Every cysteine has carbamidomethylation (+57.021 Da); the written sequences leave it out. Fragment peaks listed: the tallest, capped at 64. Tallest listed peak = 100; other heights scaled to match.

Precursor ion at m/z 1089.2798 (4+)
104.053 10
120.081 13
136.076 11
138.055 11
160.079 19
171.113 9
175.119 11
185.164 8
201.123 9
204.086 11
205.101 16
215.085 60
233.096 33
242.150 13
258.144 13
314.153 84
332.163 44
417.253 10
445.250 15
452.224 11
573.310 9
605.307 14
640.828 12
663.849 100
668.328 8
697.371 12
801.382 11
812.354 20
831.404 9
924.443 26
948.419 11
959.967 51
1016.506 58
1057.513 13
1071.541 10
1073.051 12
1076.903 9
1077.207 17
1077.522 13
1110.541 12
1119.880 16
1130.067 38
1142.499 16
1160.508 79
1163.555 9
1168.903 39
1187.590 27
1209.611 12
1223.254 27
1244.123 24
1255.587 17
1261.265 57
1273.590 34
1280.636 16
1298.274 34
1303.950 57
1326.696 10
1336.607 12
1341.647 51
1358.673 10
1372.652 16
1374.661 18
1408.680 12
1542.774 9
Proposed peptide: MTVLQNYFEQNRDEVLDNLLAFVCDIRPEIHENYR
Match confidence: near certain, 99%
Modified residues: only the fixed ones | Formula: C191H293N53O60S2 | Monoisotopic mass: 4353.0947 Da | Cleavages seen: 20 of 34 | From protein: V-type proton ATPase subunit G 1 (Atp6v1g1, Q9CR51) | Order not shown by the fragments: M1-T2, E9-V15, F22-V23, C24-D25, I26-R27, P28-E29, I30-E32, N33-Y34
Ion assignments: 104.05 immonium M; 120.08 immonium F; 136.08 immonium Y; 175.12 y1; 201.12 int TV; 205.10 a2; 215.09 b2-H2O; 233.10 b2; 242.15 int LQ; 314.15 b3-H2O; 332.16 b3; 417.25 a4; 445.25 b4; 452.22 y3; 573.31 b5; 663.85 y10++; 801.38 y12++; 831.40 y6; 924.44 y14++; 959.97 y15++; 1016.51 y16++; 1057.51 y8; 1073.05 y17++; 1119.88 y27+++; 1130.07 y18++; 1168.90 y28+++; 1187.59 y19++; 1209.61 b20-H2O++; 1223.25 y29+++; 1244.12 y20++; 1261.27 y30+++; 1303.95 y31+++; 1326.70 y10; 1341.65 y32+++; 1374.66 y33+++

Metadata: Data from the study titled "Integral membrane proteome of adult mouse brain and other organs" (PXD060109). Origin (species): Mus musculus. Sample details: genotype: wild type; material: kidney; extract: integral membrane fraction (carbonate-extracted); time: adult. The proteins underwent trypsin digestion.